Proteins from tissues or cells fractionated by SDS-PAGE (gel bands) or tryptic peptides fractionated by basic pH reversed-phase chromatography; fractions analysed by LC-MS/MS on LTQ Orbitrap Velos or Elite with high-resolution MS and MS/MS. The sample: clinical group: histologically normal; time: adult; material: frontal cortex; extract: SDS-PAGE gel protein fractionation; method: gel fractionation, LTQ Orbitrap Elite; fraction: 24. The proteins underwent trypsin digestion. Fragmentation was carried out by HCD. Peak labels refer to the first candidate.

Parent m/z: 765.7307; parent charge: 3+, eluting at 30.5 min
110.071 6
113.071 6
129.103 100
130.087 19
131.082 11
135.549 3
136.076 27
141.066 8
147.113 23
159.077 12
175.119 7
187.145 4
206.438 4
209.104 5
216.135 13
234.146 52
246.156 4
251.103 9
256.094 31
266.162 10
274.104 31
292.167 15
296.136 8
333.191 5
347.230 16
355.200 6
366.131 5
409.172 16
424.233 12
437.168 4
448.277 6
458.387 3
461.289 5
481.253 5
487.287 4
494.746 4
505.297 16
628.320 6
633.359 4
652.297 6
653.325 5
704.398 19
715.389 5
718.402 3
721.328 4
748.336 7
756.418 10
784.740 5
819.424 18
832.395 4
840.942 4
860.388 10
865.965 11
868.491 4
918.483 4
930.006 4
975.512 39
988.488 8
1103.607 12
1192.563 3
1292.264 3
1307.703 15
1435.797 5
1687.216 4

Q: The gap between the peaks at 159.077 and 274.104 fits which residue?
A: The gap is 115.027, which matches aspartate (D), residue mass 115.027.

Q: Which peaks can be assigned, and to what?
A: y1 +K (147.113); y2 +S (234.146); y3 +L (347.230); y4 +T (448.277); y5 +G (505.297); y6 +Q (633.359); y7 +A (704.398); y8 +D (819.424); y9 +V (918.483); y10 +G (975.512); y11 +K (1103.607); y13 +GF (1307.703); y14 +K (1435.797); y14²⁺ (718.402); y17²⁺ +SAH (865.965); y18²⁺ +K (930.006); b2 +AS (159.077); b3 +D (274.104); b4 +Y (437.168); b6 +KS (652.297); b8 +AH (860.388); b9 +K (988.488); b9²⁺ (494.746); y1-H2O (129.103); y1-NH3 (130.087); y2-H2O (216.135); y5-H2O (487.287); b2-H2O (141.066); b3-H2O (256.094); a2 (131.082); a4 (409.172); a8 (832.395); internal-AH (209.104); internal-HK (266.162); internal-YK (292.167); internal-SAH (296.136); internal-KGF (333.191); internal-SDY (366.131); internal-KSAH (424.233); internal-KGFK (461.289); Imm-H (110.071); Imm-Y (136.076)

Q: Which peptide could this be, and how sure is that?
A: ASDYKSAHKGFKGVDAQGTLSK, probability 99%

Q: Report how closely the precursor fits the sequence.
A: Against the calculated m/z of 765.7291, the error is +2.1 ppm.

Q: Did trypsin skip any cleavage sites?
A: 3; cleavage was missed after K5, K9 and K12.

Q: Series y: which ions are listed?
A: y1, y2, y3, y4, y5, y6, y7, y8, y9, y10, y11, y13, y14, y17 and y18.

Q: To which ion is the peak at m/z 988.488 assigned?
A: What appears at m/z 988.488 is b9, namely the first 9 residues (ASDYKSAHK), charge 1+.